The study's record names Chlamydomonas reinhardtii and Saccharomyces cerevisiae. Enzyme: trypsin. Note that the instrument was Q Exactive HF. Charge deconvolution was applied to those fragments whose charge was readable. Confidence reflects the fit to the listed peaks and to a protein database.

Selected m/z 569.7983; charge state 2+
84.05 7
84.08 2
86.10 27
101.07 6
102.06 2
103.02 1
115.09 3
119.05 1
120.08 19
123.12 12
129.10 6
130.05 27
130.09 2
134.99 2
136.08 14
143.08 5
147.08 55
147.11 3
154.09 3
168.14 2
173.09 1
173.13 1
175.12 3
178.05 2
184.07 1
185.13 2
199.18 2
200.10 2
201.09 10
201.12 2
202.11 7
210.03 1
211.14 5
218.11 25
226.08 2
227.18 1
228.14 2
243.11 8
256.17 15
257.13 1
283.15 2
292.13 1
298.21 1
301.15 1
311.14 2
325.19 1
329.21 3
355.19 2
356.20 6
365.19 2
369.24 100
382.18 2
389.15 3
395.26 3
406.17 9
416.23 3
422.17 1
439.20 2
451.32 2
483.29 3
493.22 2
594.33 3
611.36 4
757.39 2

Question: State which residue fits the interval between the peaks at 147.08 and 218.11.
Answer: The match is alanine (A): gap 71.03, residue mass 71.04.

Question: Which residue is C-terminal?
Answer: Residue: glutamine (Q).

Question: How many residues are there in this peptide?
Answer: 10 amino acid residues.

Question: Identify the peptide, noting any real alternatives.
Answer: AALLNQYFAQ
Reliability: confident, 99%

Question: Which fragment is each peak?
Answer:
  147.08 y1
  218.11 y2
  365.19 y3
  143.08 b2
  256.17 b3
  483.29 b5
  611.36 b6
  130.05 y1-NH3
  200.10 y2-H2O
  201.09 y2-NH3
  594.33 b6-NH3
  757.39 b7-NH3
  115.09 a2
  185.13 internal AL
  199.18 internal LL-CO
  227.18 internal LL
  228.14 internal LN
  243.11 internal NQ
  283.15 internal YF-CO
  292.13 internal QY
  298.21 internal ALL
  311.14 internal YF
  356.20 internal LNQ
  382.18 internal YFA
  406.17 internal NQY
  439.20 internal QYF
  84.05 immonium Q-NH3
  86.10 immonium L/I
  101.07 immonium Q
  120.08 immonium F
  136.08 immonium Y

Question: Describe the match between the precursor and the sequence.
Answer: m/z calculated: 569.7982. Resulting error: +0.2 ppm.

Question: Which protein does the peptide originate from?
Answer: Glutamate--tRNA ligase, cytoplasmic (GUS1, P46655, Saccharomyces cerevisiae), residues 221 to 230.

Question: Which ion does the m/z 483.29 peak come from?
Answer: The ion b5 accounts for m/z 483.29: the first 5 residues (AALLN), charge 1+.

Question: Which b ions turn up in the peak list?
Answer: b2, b3, b5 and b6.